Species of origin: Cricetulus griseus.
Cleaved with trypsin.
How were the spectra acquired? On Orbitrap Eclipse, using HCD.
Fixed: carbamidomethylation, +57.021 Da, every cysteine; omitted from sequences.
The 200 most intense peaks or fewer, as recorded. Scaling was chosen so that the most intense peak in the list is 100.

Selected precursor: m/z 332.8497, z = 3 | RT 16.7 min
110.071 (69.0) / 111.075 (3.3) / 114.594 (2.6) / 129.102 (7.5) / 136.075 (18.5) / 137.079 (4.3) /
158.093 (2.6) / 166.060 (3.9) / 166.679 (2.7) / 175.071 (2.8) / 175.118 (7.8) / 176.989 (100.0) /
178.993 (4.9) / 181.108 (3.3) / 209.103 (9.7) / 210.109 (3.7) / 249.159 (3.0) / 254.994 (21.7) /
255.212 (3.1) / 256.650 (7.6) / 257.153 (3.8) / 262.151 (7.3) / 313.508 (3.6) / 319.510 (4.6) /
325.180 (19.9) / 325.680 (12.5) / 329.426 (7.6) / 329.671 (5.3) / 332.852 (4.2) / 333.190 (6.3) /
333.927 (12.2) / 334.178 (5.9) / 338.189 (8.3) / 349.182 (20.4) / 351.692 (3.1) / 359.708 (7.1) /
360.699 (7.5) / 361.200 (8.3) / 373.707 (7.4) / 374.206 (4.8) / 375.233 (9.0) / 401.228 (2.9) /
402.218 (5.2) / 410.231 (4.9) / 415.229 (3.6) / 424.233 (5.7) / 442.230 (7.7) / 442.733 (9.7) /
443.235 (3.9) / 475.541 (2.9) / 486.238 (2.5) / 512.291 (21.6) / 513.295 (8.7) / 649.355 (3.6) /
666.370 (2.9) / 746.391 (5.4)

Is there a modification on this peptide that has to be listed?
Modifications to report: none.

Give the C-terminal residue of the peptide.
That is arginine (R).

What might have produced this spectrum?
LYAHHLSR
How sure: 0.99
Close rivals: n/a

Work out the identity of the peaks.
immonium H 110.071, immonium H M+1 111.075, immonium Y 136.075, immonium Y M+1 137.079, y1-NH3 158.093, y1 175.118, internal AH-CO 181.108, internal AH 209.103, internal AH M+1 210.109, a2 249.159, y4 2+ 256.650, y4 2+ M+1 257.153, y2 262.151, y5 2+ 325.180, y5 2+ M+1 325.680, p 3+ 332.852, y6-H2O 2+ 351.692, y6 2+ 360.699, y3 375.233, y7 2+ 442.230, y4 512.291, y4 M+1 513.295, y5 649.355

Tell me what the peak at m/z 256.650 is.
The peak at m/z 256.650 is the ion y4 2+, which here means the last 4 residues (HLSR), charge 2+.

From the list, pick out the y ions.
y1, y2, y3, y4, y5, y6 and y7.

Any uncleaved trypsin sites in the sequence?
It has none.

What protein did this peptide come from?
Dipeptidyl peptidase 3 (H671_3g10129, A0A061IAX6), residues 57 to 64; number of other genes with the same peptide: 1.